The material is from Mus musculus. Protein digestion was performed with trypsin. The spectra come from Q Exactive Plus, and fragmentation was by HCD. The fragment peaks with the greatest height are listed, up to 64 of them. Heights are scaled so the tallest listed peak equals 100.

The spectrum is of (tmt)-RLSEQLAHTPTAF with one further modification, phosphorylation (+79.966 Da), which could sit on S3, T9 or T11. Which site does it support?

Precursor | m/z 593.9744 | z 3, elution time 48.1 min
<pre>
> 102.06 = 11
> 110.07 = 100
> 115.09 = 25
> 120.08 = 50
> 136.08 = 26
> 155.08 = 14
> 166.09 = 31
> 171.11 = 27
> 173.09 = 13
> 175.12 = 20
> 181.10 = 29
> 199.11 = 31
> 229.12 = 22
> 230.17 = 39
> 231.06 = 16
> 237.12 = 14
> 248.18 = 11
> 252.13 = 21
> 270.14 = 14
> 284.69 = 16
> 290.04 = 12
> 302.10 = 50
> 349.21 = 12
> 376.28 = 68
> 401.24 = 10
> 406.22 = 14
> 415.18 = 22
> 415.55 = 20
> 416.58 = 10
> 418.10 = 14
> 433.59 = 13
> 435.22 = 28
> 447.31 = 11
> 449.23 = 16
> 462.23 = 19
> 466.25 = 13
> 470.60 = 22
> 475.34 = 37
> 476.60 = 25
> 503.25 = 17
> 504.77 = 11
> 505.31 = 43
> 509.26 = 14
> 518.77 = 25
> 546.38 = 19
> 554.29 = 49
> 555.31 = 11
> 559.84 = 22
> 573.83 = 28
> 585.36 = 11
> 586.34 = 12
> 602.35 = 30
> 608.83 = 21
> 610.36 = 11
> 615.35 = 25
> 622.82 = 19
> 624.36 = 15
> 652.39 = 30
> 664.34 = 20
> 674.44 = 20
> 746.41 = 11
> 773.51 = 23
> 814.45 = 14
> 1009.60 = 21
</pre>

Agreement with b5++ at 462.23, b6++ at 518.77 and b7++ at 554.29 is found for S3 but not for T9. It is S3, and not T11, that fits y4 at 435.22, b6++ at 518.77 and b7++ at 554.29. It is on S3, making the peptide (tmt)-RLS(ph)EQLAHTPTAF.

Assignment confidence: confident
Matched peaks: 102.06: E immonium; 110.07: H immonium; 120.08: F immonium; 166.09: y1; 230.17: whole tag; 237.12: y2; 252.13: internal PTA-H2O; 270.14: internal PTA; 284.69: b3-H3PO4++; 349.21: b4-H3PO4++; 435.22: y4; 462.23: b5++; 505.31: b7-H3PO4++; 518.77: b6++; 554.29: b7++; 573.83: b8-H3PO4++; 622.82: b8++; 624.36: b9-H3PO4++; 664.34: b9-H2O++; 1009.60: b7-H3PO4